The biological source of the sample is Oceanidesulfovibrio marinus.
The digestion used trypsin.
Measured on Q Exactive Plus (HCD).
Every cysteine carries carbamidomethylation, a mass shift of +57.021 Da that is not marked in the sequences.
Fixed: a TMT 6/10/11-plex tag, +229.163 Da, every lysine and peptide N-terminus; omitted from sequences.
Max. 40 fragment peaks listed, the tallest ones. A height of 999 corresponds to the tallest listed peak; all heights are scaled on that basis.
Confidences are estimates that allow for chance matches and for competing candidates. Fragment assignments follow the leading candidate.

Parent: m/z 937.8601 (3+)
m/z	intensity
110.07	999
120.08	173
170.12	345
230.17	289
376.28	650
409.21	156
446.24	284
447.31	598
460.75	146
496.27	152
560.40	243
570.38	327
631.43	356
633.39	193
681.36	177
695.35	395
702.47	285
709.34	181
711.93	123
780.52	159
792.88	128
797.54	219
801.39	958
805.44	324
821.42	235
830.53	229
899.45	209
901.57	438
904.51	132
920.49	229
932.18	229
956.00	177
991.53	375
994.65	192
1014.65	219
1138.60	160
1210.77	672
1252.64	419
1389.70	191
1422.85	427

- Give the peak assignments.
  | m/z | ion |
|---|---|
| 376.28 | y1 |
| 447.31 | y2 |
| 560.40 | y3 |
| 631.43 | y4 |
| 702.47 | y5 |
| 830.53 | y6 |
| 901.57 | y7 |
| 1014.65 | y8 |
| 1210.77 | y10 |
| 1422.85 | y12 |
| 711.93 | y12++ |
| 446.24 | b2 |
| 821.42 | b5 |
| 920.49 | b6 |
| 991.53 | b7 |
| 1138.60 | b8 |
| 1252.64 | b9 |
| 1389.70 | b10 |
| 695.35 | b10++ |
| 801.39 | b12++ |
| 899.45 | b14++ |
| 956.00 | b15++ |
| 792.88 | b12-NH3++ |
| 932.18 | precursor-NH3+++ |
| 409.21 | internal PDPV |
| 110.07 | imm. H |
| 120.08 | imm. F |
| 230.17 | tag ion |

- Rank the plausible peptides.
  * TDFVEVAFNHPDPVIAQAALAK (high, 90%)

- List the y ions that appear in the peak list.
  y1, y2, y3, y4, y5, y6, y7, y8, y10 and y12.